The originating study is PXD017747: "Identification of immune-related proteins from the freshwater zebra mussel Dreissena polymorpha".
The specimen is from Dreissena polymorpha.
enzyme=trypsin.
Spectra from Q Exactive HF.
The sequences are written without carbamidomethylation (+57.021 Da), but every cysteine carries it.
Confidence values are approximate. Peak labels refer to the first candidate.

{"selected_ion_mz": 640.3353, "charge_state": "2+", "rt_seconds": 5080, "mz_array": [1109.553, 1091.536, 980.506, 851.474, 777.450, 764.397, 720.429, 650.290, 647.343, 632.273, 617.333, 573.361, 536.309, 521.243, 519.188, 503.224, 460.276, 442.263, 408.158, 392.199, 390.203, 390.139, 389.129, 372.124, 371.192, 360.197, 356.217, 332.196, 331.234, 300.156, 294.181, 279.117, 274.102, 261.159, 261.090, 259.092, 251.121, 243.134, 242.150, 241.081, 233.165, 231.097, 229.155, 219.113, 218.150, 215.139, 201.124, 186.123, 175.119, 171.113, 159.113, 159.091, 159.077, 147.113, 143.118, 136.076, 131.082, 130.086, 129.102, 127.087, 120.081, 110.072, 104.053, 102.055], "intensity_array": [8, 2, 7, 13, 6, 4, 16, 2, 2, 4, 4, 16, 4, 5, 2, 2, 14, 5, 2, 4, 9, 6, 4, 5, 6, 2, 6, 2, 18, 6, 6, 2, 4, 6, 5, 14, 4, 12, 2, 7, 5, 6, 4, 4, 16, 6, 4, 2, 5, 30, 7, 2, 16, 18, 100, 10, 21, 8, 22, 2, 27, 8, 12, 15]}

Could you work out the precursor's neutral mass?
Evaluating 2 × (m/z − 1.00728) gives 1278.656 Da.

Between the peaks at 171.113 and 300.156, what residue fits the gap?
The observed gap, 129.043, agrees with the residue mass of glutamate (E), 129.043.

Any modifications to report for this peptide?
No, none.

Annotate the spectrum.
143.118 a2+, 171.113 b2+, 120.081 immonium F, 129.102 y1-H2O+, 331.234 y3+, 147.113 y1+, 573.361 y5+, 720.429 y6+, 218.150 y2+, 102.055 immonium E, 460.276 y4+, 259.092 internal EE, 851.474 y7+, 104.053 immonium M, 243.134 internal IE, 390.203 internal FLE, 1109.553 y9+, 130.086 y1-NH3+, 980.506 y8+, 241.081 internal EE-H2O, 261.159 internal FL, 231.097 internal EE-CO, 356.217 internal LEL, 300.156 b3+, 215.139 internal IE-CO, 442.263 y4-H2O+, 261.090 internal EM, 521.243 internal EMFL, 233.165 internal FL-CO, 251.121 internal MF-CO, 392.199 internal MFL, 201.124 y2-NH3+, 408.158 internal EMF, 1091.536 y9-H2O+, 279.117 internal MF

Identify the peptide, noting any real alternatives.
- GIEEMFLELAK, 99%

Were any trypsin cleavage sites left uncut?
No, none.

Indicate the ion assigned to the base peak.
The peak at m/z 143.118 is the ion a2+, which here means the first 2 residues (GI), charge 1+, minus CO.

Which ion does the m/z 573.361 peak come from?
The annotation at m/z 573.361 is y5+, which stands for the last 5 residues (LELAK), charge 1+.